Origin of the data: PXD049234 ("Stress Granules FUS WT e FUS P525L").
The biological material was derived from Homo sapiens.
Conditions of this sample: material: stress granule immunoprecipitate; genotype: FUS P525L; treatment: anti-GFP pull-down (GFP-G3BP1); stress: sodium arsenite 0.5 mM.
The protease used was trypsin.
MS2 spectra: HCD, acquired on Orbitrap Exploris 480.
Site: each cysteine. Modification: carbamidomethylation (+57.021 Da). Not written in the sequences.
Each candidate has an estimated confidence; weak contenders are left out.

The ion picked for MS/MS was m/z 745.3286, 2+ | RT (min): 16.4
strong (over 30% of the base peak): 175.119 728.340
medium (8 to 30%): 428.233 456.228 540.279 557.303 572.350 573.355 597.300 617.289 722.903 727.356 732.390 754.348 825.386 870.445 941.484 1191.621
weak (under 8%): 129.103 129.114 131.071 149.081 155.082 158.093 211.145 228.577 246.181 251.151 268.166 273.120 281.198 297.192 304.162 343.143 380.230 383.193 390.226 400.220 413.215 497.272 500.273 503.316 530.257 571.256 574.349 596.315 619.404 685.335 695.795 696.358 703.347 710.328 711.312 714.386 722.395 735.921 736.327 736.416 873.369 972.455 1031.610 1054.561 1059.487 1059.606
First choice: VGNCSFAHSPEER
Match probability: 0.99
Monoisotopic mass: 1488.6416 Da
Precursor error: +0.7 ppm
Backbone bonds with an ion: 9 of 12
Specificity: one end was not made by the enzyme
Order not shown by the fragments: G2-C4, P10-E11
Explained peaks:
* 129.103 = a2
* 129.114 = R immonium
* 158.093 = y1-NH3
* 175.119 = y1
* 304.162 = y2
* 530.257 = y4
* 617.289 = y5
* 695.795 = y12^2+
* 736.327 = p-H2O^2+
* 754.348 = y6
* 825.386 = y7
* 873.369 = b8
* 972.455 = y8
* 1059.487 = y9